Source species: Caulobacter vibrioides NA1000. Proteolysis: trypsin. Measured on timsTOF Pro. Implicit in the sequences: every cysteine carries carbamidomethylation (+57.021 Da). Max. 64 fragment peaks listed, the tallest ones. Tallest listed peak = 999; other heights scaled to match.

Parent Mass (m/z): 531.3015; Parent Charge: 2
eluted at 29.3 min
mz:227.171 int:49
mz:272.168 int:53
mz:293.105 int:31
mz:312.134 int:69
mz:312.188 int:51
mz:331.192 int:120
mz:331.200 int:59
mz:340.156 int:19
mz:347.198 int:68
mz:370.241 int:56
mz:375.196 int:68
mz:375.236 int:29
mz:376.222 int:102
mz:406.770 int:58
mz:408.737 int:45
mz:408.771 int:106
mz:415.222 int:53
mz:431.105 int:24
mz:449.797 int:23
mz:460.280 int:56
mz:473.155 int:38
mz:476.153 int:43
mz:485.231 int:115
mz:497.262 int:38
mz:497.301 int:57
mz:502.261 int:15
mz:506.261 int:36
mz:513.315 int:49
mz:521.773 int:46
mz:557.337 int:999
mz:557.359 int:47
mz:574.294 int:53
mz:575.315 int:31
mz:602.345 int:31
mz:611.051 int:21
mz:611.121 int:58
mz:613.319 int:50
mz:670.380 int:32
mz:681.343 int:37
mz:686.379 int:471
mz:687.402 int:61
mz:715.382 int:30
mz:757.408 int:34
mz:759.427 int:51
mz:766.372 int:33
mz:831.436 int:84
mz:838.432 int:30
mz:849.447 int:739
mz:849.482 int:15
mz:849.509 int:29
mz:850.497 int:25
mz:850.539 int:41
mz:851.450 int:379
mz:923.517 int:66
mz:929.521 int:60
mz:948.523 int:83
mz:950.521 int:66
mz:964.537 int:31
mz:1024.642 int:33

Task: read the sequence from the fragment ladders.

Given a precursor m/z of 531.3015 and a charge of 2+, the neutral mass equals 1060.588 Da.

y series, C-terminal end first, starting from the mass of water plus a proton (19.018):
y? 347.198: +328.180 = an unassigned stretch
y? 460.280: +113.082 = L/I
y? 557.337: +97.057 = P
y? 686.379: +129.042 = E
y? 849.447: +163.068 = Y
y? 948.523: +99.076 = V
Difference between MH+ and the last y ion: 113.07 = L/I

The steps fix LVYEPL[328.180], where a mass stands for residues that they leave open. I and L are not distinguished.

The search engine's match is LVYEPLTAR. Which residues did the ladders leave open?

328.180 Da is TAR, whose residues add up to 328.186.
Calculated mass 1060.592 Da; observed 1060.588 Da.

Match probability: 0.99
Peak labels:
m/z 347.20: y3
m/z 460.28: y4
m/z 557.34: y5
m/z 686.38: y6
m/z 849.45: y7
m/z 948.52: y8
m/z 376.22: b3
m/z 831.44: y7-H2O
m/z 312.19: int. PLT